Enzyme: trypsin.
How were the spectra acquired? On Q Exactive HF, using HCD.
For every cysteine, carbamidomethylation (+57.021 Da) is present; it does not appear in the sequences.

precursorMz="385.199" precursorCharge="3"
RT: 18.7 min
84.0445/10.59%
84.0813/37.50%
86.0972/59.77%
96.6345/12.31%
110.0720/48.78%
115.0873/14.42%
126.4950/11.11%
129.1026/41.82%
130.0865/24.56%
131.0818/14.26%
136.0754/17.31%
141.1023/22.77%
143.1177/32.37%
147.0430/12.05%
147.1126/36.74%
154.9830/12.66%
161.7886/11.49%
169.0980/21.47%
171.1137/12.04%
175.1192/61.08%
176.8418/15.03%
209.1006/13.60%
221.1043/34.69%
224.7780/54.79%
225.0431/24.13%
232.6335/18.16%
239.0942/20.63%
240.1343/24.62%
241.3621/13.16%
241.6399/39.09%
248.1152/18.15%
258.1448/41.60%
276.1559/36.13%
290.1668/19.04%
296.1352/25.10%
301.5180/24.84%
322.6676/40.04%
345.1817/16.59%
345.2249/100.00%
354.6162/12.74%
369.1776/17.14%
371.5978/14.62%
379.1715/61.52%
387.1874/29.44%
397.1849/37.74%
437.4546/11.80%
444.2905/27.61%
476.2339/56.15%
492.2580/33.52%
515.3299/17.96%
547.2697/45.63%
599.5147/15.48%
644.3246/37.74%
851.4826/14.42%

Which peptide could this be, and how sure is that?
SAHTIPAAEEK, very strong

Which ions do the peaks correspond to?
84.0445 [Imm-E-H2O], 84.0813 [Imm-K-NH3], 86.0972 [Imm-L/I], 110.0720 [Imm-H], 129.1026 [y(1)-H2O], 130.0865 [y(1)-NH3], 131.0818 [a(2)], 141.1023 [int PA-CO], 147.1126 [y(1)], 169.0980 [int PA], 240.1343 [int PAA], 258.1448 [y(2)-H2O], 276.1559 [y(2)], 296.1352 [b(3)], 322.6676 [y(6)++], 369.1776 [int PAAE], 379.1715 [b(4)-H2O], 387.1874 [y(3)-H2O], 397.1849 [b(4)], 476.2339 [y(4)], 492.2580 [b(5)-H2O], 547.2697 [y(5)], 644.3246 [y(6)]

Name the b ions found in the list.
b3 and b4.

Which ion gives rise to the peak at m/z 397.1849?
Peak at m/z 397.1849, assigned b(4): the first 4 residues (SAHT), charge 1+.

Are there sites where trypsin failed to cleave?
No, none.